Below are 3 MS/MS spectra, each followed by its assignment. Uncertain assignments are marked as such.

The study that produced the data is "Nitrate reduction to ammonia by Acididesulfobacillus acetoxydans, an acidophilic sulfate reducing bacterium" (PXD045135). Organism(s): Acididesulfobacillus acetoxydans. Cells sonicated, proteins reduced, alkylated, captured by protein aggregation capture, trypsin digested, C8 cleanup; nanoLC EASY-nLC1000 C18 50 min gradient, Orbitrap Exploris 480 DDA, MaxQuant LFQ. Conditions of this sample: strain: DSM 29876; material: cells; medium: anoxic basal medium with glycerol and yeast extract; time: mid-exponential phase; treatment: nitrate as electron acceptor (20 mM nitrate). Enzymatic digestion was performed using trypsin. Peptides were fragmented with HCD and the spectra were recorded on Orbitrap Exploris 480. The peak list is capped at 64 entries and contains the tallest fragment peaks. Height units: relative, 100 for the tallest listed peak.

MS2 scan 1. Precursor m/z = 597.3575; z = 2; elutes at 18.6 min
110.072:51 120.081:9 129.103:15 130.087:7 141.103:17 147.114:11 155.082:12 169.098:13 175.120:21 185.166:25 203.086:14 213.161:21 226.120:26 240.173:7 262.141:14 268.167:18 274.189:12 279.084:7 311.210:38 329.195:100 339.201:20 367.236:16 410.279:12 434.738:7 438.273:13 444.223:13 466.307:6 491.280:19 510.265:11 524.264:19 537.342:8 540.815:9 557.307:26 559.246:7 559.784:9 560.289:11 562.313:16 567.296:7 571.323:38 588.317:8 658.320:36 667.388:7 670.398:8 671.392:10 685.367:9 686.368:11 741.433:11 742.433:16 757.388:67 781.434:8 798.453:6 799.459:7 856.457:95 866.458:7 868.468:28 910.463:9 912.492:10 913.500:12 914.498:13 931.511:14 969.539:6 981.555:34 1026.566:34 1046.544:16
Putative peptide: IVISNHILRE, secure
Mass error: +6.4 ppm; Share of listed intensity explained: 18%
Peak annotations: 110.072 imm H, 185.166 a2, 213.161 b2, 434.738 y7^2, 491.280 y8^2, 540.815 y9^2, 667.388 y5, 781.434 y6, 868.468 y7, 981.555 y8

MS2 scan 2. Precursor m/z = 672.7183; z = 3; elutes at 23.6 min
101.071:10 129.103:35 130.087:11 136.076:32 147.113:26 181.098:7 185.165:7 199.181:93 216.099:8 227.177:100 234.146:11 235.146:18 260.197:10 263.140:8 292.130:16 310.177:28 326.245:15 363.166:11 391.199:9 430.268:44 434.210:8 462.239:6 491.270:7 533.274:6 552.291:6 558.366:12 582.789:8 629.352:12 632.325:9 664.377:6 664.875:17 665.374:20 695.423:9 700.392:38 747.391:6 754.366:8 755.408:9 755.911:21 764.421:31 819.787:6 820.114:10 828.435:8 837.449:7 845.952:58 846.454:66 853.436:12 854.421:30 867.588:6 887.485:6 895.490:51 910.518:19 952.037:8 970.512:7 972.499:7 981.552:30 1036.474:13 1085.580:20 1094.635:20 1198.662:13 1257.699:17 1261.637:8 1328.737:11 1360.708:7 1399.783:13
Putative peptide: LLVYQAAYLASQHKPVSK, secure
Mass error: +6.3 ppm; Share of listed intensity explained: 74%
Peak annotations: 101.071 imm Q, 129.103 y1-18, 130.087 y1-17, 136.076 imm Y, 147.113 y1, 199.181 a2, 227.177 b2, 234.146 y2, 235.146 int VY-28, 263.140 int VY, 292.130 int YQ, 326.245 b3, 391.199 int VYQ, 430.268 y4, 462.239 int VYQA, 558.366 y5, 629.352 y11^2, 664.875 y12^2, 665.374 y12^2 isotope, 695.423 y6, 700.392 y13^2, 755.911 y14-17^2, 764.421 y14^2, 845.952 y15^2, 846.454 y15^2 isotope, 895.490 y16^2, 910.518 y8, 952.037 y17^2, 981.552 y9, 1094.635 y10, 1257.699 y11, 1328.737 y12, 1399.783 y13
Probably co-isolated: TNFDLRPAGIIK/2 at m/z 672.89, with 216.099 b2, 260.197 y2, 363.166 b3, 867.588 y8, 972.499 b9, 1085.580 b10, 1198.662 b11

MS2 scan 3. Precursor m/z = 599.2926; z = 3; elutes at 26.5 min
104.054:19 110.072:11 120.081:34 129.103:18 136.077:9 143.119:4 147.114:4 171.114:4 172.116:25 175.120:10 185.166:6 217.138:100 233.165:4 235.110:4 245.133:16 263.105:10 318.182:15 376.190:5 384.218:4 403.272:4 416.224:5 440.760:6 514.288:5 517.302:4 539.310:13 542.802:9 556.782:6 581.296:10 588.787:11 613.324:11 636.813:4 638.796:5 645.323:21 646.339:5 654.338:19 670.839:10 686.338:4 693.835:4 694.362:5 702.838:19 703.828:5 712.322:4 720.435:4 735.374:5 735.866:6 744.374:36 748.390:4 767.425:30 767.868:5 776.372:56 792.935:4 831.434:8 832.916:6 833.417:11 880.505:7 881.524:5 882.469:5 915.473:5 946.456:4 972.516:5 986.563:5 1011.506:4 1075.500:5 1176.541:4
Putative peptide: MIFDLTEDHIM[Oxidation]MRK, uncertain / MIFDLTEDHIMM[Oxidation]RK, uncertain
The peaks do not settle the modification site.
Peak annotations for the first candidate: 104.054 imm M, 110.072 imm H, 120.081 imm F, 129.103 y1-18, 147.114 y1, 217.138 a2, 235.110 int FD-28, 245.133 b2, 263.105 int FD, 376.190 int IFD, 416.224 y6^2, 556.782 y9-64^2, 581.296 y4, 588.787 y9^2, 613.324 y10-64^2, 636.813 y10-17^2, 645.323 y10^2, 670.839 y11-64^2, 693.835 y11-18^2, 694.362 y5, 702.838 y11^2, 744.374 y12-64^2, 767.868 y12-17^2, 776.372 y12^2, 831.434 y6, 832.916 y13^2, 833.417 y13^2 isotope, 882.469 y7-64, 946.456 y7, 1011.506 y8-64, 1075.500 y8, 1176.541 y9